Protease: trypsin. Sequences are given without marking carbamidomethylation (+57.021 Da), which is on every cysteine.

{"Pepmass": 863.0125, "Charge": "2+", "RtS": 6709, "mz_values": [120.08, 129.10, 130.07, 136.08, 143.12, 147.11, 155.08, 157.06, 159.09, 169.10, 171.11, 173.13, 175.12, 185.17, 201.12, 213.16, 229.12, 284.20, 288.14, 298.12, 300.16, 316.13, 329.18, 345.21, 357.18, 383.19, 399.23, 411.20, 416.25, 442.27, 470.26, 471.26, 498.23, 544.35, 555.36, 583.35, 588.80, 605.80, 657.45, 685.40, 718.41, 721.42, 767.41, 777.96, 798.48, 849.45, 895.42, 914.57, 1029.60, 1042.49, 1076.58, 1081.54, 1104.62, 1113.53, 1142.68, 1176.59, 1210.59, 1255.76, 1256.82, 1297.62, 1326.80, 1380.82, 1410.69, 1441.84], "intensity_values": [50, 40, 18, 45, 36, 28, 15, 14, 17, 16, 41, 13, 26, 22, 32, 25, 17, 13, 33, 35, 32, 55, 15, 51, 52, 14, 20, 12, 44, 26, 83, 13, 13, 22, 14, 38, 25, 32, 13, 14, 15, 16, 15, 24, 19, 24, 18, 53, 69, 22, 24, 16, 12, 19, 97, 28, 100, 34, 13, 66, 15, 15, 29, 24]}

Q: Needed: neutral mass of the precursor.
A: (m/z − 1.00728) × 2 = 1724.010 Da.

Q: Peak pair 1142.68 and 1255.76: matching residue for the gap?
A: Observed 113.08, residue mass 113.08, matched to leucine or isoleucine (L/I).

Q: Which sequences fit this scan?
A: GIIDAILDGSILKAPTK
Assignment confidence: 99%

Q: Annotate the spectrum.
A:
ion	m/z
y1 +K	147.11
y3 +PT	345.21
y4 +A	416.25
y5 +K	544.35
y9	914.57
y10 +D	1029.60
y11 +L	1142.68
y12 +I	1255.76
y13 +A	1326.80
y14 +D	1441.84
y14 2+	721.42
y15 2+ +I	777.96
b2 +GI	171.11
b3 +I	284.20
b4 +D	399.23
b5 +A	470.26
b6 +I	583.35
b14	1380.82
y1-H2O	129.10
a2	143.12
a5	442.27
IDA internal	300.16
Probable second peptide in the scan: EWISPAFCQWFVR (2+), giving y1 175.12, b2 316.13, y6 895.42, y7 1042.49, y8 1113.53, y9 1210.59, y10 1297.62, y11 1410.69